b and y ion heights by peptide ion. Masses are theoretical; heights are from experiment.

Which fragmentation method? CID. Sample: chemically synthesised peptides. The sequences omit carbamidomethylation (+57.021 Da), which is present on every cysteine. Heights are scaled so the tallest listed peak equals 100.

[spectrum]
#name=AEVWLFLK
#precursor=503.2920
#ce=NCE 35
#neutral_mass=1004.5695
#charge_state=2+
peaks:
147.113 : 17 = y1;
201.087 : 53 = b2;
260.197 : 25 = y2;
300.155 : 20 = b3;
353.718 : 8 = y5 2+;
403.252 : 25 = y6 2+;
407.265 : 28 = y3;
467.773 : 15 = y7 2+;
486.235 : 78 = b4;
520.349 : 22 = y4;
599.319 : 19 = b5;
706.429 : 68 = y5;
746.387 : 72 = b6;
805.497 : 100 = y6;
859.471 : 92 = b7

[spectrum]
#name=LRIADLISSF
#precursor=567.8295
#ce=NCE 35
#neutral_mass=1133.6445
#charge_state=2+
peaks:
166.086 : 13 = y1;
253.118 : 17 = y2;
270.192 : 5 = b2;
340.150 : 25 = y3;
383.277 : 5 = b3;
398.258 : 6 = b7 2+;
441.774 : 9 = b8 2+;
453.234 : 13 = y4;
454.314 : 11 = b4;
485.290 : 100 = b9 2+;
511.287 : 5 = y9 2+;
681.345 : 4 = y6;
682.425 : 18 = b6;
752.383 : 2 = y7;
795.509 : 64 = b7;
865.467 : 4 = y8;
882.541 : 23 = b8;
969.573 : 37 = b9

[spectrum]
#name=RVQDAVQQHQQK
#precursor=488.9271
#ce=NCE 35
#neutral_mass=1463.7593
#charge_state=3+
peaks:
147.113 : 4 = y1;
256.177 : 3 = b2;
270.648 : 7 = y4 2+;
275.171 : 6 = y2;
285.653 : 8 = b5 2+;
335.188 : 11 = b6 2+;
384.235 : 5 = b3;
398.707 : 13 = y6 2+;
399.217 : 9 = b7 2+;
403.230 : 13 = y3;
448.241 : 10 = y7 2+;
463.246 : 6 = b8 2+;
483.759 : 69 = y8 2+;
499.262 : 88 = b4;
531.776 : 19 = b9 2+;
540.289 : 44 = y4;
541.273 : 14 = y9 2+;
570.299 : 100 = b5;
595.805 : 38 = b10 2+;
605.302 : 4 = y10 2+;
654.836 : 2 = y11 2+;
659.834 : 58 = b11 2+;
668.347 : 40 = y5;
669.368 : 78 = b6;
796.406 : 28 = y6;
797.426 : 23 = b7;
895.474 : 2 = y7;
925.485 : 9 = b8

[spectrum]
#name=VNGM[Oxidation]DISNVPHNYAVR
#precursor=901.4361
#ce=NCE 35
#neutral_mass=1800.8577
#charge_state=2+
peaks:
345.224 : 2 = y3;
508.288 : 3 = y4;
533.202 : 2 = b5;
622.331 : 6 = y5;
635.339 : 2 = y11 2+;
646.286 : 1 = b6;
733.319 : 1 = b7;
759.390 : 3 = y6;
766.370 : 2 = y13 2+;
794.880 : 10 = y14 2+;
847.361 : 4 = b8;
851.902 : 4 = y15 2+;
856.442 : 100 = y7;
946.430 : 14 = b9;
955.511 : 8 = y8;
1069.554 : 5 = y9;
1156.586 : 19 = y10;
1180.542 : 2 = b11;
1269.670 : 7 = y11;
1294.584 : 2 = b12;
1384.697 : 2 = y12;
1457.648 : 2 = b13;
1627.753 : 3 = b15

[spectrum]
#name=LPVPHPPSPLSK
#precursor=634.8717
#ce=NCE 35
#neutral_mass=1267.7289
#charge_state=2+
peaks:
211.144 : 10 = b2;
234.145 : 3 = y2;
310.213 : 15 = b3;
314.687 : 2 = y6 2+;
363.213 : 4 = y7 2+;
407.265 : 2 = b4;
413.235 : 2 = b8 2+;
431.743 : 17 = y8 2+;
444.282 : 7 = y4;
461.761 : 2 = b9 2+;
480.269 : 51 = y9 2+;
518.303 : 3 = b10 2+;
529.803 : 13 = y10 2+;
531.314 : 5 = y5;
544.324 : 34 = b5;
561.819 : 3 = b11 2+;
578.330 : 29 = y11 2+;
628.366 : 5 = y6;
641.377 : 1 = b6;
725.419 : 100 = y7;
738.430 : 2 = b7;
825.462 : 7 = b8;
862.478 : 10 = y8;
922.515 : 1 = b9;
959.531 : 94 = y9;
1035.599 : 10 = b10;
1058.599 : 14 = y10;
1122.631 : 4 = b11;
1155.652 : 3 = y11

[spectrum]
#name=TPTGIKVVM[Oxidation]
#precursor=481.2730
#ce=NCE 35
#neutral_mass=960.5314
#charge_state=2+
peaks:
166.053 : 44 = y1;
199.108 : 47 = b2;
265.122 : 16 = y2;
300.155 : 9 = b3;
331.699 : 4 = y6 2+;
357.177 : 9 = b4;
364.190 : 9 = y3;
382.223 : 51 = y7 2+;
398.750 : 13 = b8 2+;
430.749 : 100 = y8 2+;
470.261 : 16 = b5;
492.285 : 29 = y4;
598.356 : 24 = b6;
605.369 : 22 = y5;
662.391 : 64 = y6;
697.424 : 16 = b7;
763.438 : 82 = y7;
796.493 : 58 = b8;
860.491 : 2 = y8

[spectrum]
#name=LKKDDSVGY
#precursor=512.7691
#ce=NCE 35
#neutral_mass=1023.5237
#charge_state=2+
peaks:
182.081 : 43 = y1;
239.103 : 73 = y2;
242.186 : 19 = b2;
243.158 : 2 = b4 2+;
338.171 : 6 = y3;
344.187 : 1 = b6 2+;
370.281 : 7 = b3;
393.721 : 26 = b7 2+;
422.232 : 83 = b8 2+;
425.203 : 10 = y4;
456.227 : 43 = y8 2+;
485.308 : 15 = b4;
540.230 : 3 = y5;
600.335 : 36 = b5;
655.257 : 4 = y6;
687.367 : 9 = b6;
783.352 : 100 = y7;
786.436 : 99 = b7;
843.457 : 74 = b8;
911.447 : 8 = y8

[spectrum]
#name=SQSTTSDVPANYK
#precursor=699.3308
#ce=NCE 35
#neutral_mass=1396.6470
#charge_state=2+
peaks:
216.098 : 5 = b2;
303.130 : 2 = b3;
310.176 : 3 = y2;
424.219 : 3 = y3;
495.256 : 2 = y4;
505.225 : 3 = b5;
591.786 : 3 = y11 2+;
592.257 : 100 = b6;
655.815 : 1 = y12 2+;
691.377 : 12 = y6;
806.353 : 44 = b8;
893.436 : 23 = y8;
974.443 : 2 = b10;
994.484 : 14 = y9;
1088.485 : 4 = b11;
1095.532 : 9 = y10;
1182.564 : 28 = y11;
1251.549 : 2 = b12

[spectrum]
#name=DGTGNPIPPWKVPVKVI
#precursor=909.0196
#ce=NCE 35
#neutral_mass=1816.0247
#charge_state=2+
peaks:
359.265 : 5 = y3;
445.168 : 4 = b5;
542.221 : 3 = b6;
555.386 : 17 = y5;
582.296 : 8 = b11 2+;
638.413 : 27 = y11 2+;
654.455 : 4 = y6;
655.305 : 29 = b7;
680.356 : 2 = b13 2+;
686.939 : 2 = y12 2+;
729.891 : 7 = b14 2+;
743.961 : 3 = y13 2+;
752.357 : 2 = b8;
772.472 : 2 = y14 2+;
782.550 : 4 = y7;
793.938 : 5 = b15 2+;
822.995 : 4 = y15 2+;
843.472 : 100 = b16 2+;
849.410 : 2 = b9;
851.506 : 54 = y16 2+;
968.629 : 2 = y8;
1035.489 : 4 = b10;
1065.682 : 5 = y9;
1162.735 : 92 = y10;
1163.584 : 79 = b11;
1262.653 : 34 = b12;
1275.819 : 1 = y11;
1372.871 : 10 = y12;
1458.774 : 13 = b14